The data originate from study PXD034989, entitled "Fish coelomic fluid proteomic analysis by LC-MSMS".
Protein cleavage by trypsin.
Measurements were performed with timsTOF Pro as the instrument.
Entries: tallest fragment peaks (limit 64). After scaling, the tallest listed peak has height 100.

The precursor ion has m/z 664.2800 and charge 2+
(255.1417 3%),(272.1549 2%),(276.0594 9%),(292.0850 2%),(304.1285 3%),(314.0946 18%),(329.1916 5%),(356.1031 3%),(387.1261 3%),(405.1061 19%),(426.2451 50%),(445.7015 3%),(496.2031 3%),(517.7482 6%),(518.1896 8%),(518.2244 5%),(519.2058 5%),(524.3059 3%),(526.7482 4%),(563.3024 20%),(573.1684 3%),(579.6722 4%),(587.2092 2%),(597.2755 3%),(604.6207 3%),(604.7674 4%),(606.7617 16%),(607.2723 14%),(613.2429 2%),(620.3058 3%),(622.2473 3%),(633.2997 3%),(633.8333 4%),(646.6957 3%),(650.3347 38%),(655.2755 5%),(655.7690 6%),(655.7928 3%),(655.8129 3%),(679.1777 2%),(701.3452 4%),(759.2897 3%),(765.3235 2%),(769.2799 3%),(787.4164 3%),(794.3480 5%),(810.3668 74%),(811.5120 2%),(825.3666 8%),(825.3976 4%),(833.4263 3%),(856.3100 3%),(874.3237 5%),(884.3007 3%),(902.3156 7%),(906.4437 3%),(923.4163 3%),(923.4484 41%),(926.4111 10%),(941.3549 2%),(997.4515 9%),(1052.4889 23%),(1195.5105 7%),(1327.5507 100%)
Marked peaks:
  255.1417 y2-NH3
  329.1916 y3
  405.1061 b3
  426.2451 y4
  517.7482 y9-H2O^2
  518.1896 b4
  526.7482 y9^2
  563.3024 y5
  606.7617 y10^2
  650.3347 y6
  655.2755 prec-H2O^2
  655.7690 prec-NH3^2
  810.3668 y7
  884.3007 b7-H2O
  902.3156 b7
  923.4484 y8
  1052.4889 y9
  1327.5507 prec
Ranking:
1. DC[Carbamidomethyl]EIC[Carbamidomethyl]SHPGPR (prob. 0.99)
Matched intensity: 69%
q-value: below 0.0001
From protein: Galactose-specific lectin nattectin-like (LOC109073965, A0A9Q9WD62)
Stretches of unproven order: G9-R11